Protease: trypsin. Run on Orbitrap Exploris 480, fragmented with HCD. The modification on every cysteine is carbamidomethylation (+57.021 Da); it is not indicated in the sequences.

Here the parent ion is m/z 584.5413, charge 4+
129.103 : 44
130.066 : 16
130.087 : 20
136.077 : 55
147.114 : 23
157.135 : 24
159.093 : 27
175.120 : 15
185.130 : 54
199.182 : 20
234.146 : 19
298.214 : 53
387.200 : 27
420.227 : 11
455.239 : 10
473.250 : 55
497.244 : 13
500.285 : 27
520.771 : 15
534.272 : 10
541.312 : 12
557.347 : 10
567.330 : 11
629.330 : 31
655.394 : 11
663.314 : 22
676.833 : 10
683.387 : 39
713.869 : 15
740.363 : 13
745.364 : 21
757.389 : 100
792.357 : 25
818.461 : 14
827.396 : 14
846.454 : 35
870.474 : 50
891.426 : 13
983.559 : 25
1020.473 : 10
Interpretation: (carb)-RATTPLYHGFKEVEENWSK (prob. 0.85)
Calculated monoisotopic mass: 2334.1393 Da
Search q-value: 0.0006
What each peak is: y1-H2O at 129.103; y1-NH3 at 130.087; imm. Y at 136.077; y1 at 147.114; imm. W at 159.093; y2 at 234.146; y3 at 420.227; b4-H2O at 455.239; b4 at 473.250; y12+++ at 497.244; b9++ at 520.771; y4 at 534.272; a6 at 655.394; y5 at 663.314; y11++ at 676.833; b6 at 683.387; b12-H2O++ at 713.869; y12++ at 745.364; y6 at 792.357; a7 at 818.461; b7 at 846.454; y7 at 891.426; y8 at 1020.473